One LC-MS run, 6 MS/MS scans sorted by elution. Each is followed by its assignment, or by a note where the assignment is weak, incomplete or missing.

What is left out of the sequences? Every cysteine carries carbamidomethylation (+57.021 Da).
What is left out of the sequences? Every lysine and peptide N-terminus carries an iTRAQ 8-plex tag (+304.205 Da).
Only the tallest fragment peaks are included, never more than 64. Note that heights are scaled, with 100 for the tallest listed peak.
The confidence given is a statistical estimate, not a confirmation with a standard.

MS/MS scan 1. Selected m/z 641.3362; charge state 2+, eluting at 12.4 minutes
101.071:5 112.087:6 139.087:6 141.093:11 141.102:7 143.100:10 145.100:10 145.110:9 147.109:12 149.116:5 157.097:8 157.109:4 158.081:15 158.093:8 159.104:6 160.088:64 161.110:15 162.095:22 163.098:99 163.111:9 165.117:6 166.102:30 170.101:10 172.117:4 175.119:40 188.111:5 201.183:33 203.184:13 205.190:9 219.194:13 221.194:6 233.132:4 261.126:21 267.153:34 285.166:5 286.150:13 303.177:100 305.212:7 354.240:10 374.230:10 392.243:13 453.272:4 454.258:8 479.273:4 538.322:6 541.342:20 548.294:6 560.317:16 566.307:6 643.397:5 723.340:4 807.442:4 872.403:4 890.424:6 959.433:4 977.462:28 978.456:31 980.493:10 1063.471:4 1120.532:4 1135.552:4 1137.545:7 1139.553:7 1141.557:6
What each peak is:
  175.119 y1 +R
  303.177 y2 +Q
  890.424 y8
  392.243 b1 +S
  479.273 b2 +S
  566.307 b3 +S
  807.442 b5 +LQ
  157.109 y1-H2O
  158.093 y1-NH3
  285.166 y2-H2O
  286.150 y2-NH3
  872.403 y8-H2O
  548.294 b3-H2O
  538.322 a3
  101.071 Imm-Q
  112.087 Imm-R-NH3
  305.212 whole tag
Ranking:
- SSSLQGDQR	0.80
- none of these	0.20

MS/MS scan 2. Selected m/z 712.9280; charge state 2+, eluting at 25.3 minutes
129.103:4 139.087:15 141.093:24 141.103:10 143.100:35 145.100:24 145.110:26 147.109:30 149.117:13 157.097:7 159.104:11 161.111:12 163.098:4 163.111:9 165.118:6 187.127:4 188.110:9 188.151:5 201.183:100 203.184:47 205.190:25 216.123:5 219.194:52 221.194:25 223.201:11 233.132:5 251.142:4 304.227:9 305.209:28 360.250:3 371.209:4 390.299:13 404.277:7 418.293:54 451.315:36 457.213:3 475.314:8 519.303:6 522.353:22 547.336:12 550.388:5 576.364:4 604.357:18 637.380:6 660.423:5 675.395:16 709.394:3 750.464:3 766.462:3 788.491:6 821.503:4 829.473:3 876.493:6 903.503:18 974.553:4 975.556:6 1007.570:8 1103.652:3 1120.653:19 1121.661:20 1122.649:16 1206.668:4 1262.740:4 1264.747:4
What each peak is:
  451.315 y1 +K
  522.353 y2 +A
  637.380 y3 +D
  750.464 y4 +L
  821.503 y5 +A
  1007.570 y7 +GE
  418.293 b1 +L
  475.314 b2 +G
  604.357 b3 +E
  675.395 b4 +A
  788.491 b5 +L
  903.503 b6 +D
  974.553 b7 +A
  390.299 a1
  576.364 a3
  305.209 whole tag
Ranking:
- LGEALDAK	0.95
Precursor mass error: -5.7 ppm

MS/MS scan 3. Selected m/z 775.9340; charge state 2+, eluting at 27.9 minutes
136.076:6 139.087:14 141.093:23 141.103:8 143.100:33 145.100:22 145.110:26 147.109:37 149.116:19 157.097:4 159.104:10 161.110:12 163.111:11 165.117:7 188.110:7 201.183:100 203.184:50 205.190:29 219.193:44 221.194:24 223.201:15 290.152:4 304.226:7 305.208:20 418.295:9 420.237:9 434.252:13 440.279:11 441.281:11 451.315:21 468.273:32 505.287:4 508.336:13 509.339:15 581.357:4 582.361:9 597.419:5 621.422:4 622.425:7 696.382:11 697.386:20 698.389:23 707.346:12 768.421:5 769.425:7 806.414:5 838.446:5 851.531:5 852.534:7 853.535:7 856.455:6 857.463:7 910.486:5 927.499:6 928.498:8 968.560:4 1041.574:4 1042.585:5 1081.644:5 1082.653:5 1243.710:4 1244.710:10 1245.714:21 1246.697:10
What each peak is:
  451.315 y1 +K
  434.252 b1 +E
  505.287 b2 +A
  707.346 b4 +SD
  806.414 b5 +V
  581.357 y2-NH3
  305.208 whole tag
Ranking:
- EASDVFFK	0.70
- none of these	0.30

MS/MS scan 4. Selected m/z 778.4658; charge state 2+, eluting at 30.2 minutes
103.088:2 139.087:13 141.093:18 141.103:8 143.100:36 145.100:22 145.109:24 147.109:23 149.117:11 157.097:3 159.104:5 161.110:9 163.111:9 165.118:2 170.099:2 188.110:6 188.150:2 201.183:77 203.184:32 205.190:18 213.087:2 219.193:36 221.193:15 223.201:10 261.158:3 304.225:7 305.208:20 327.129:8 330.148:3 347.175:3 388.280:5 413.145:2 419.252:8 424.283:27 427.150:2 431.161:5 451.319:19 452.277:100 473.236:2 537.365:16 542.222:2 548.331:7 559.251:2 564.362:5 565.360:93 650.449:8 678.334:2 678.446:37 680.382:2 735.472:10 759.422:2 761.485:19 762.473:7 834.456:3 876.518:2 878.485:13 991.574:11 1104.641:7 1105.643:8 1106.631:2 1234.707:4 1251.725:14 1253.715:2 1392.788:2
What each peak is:
  451.319 y1 +K
  680.382 y3 +DN
  878.485 y5 +TP
  1104.641 y7 +LL
  452.277 b1 +F
  565.360 b2 +L
  678.446 b3 +L
  991.574 b6 +TPD
  548.331 y2-NH3
  759.422 y4-H2O
  761.485 b4-H2O
  424.283 a1
  537.365 a2
  650.449 a3
  213.087 int PD
  327.129 int PDN
  305.208 whole tag
  1105.643 y7 iso1
Ranking:
- FLLTPDNK	0.65
- none of these	0.35

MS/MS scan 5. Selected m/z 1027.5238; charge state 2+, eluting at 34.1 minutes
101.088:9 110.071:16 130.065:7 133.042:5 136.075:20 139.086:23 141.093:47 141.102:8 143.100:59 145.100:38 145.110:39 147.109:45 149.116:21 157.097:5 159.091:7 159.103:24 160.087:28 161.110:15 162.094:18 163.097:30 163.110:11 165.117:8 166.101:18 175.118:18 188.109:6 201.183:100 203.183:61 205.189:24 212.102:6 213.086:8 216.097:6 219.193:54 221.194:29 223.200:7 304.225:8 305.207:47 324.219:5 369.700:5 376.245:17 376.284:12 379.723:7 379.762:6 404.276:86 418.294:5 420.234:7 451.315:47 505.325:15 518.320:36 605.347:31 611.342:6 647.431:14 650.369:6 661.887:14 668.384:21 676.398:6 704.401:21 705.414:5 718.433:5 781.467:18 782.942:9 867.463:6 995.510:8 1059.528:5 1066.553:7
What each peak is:
  451.315 y1 +K
  611.342 y2 +C
  1059.528 y6
  404.276 b1 +V
  518.320 b2 +N
  704.401 b3 +W
  867.463 b4 +Y
  995.510 b5 +Q
  1066.553 b6 +A
  376.284 a1
  676.398 a3
  133.042 Imm-C(cam)
  136.075 Imm-Y
  159.091 Imm-W
  305.207 whole tag
Ranking:
- VNWYQATEFCK	0.80
- none of these	0.20

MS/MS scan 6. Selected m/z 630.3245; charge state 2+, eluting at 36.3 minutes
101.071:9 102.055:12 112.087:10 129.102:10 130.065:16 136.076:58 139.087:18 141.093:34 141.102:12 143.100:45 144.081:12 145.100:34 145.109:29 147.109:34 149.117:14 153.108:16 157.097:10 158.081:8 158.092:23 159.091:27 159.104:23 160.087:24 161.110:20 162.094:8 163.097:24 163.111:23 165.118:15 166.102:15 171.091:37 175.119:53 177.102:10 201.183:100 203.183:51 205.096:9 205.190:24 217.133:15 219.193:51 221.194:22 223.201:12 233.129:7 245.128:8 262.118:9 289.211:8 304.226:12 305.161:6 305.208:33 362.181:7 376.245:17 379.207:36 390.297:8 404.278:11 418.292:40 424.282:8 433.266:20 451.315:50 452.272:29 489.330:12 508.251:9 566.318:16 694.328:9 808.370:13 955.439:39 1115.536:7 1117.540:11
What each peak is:
  175.119 y1 +R
  379.207 y3 +GF
  508.251 y4 +E
  694.328 y5 +W
  808.370 y6 +N
  566.318 b2 +FN
  158.092 y1-NH3
  305.161 y2-NH3
  362.181 y3-NH3
  424.282 a1
  102.055 Imm-E
  112.087 Imm-R-NH3
  159.091 Imm-W
  305.208 whole tag
Ranking:
- FNWEGFR	0.85
- none of these	0.15
Precursor mass error: -4.5 ppm

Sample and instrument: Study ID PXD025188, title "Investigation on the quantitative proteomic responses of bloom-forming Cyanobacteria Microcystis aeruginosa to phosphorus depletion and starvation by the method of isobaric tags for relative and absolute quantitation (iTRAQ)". In terms of species, the sample is from Microcystis aeruginosa. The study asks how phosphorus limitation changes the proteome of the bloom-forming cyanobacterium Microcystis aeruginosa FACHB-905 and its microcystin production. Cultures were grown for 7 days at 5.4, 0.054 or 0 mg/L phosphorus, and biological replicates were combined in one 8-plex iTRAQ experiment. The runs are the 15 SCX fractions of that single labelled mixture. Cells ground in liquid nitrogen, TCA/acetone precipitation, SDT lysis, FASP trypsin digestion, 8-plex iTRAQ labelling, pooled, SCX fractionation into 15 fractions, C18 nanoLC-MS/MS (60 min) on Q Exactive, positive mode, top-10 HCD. Recorded for this sample: strain: FACHB-905; material: cells; medium: BG-11 with varied phosphorus; time: 7 days; mixed conditions: phosphorus 5.4 mg/L (2 replicates), 0.054 mg/L (3 replicates), 0 mg/L (3 replicates); fraction: SCX fraction 7. Protease for the digest: trypsin. Which instrument and fragmentation? Q Exactive HF and HCD.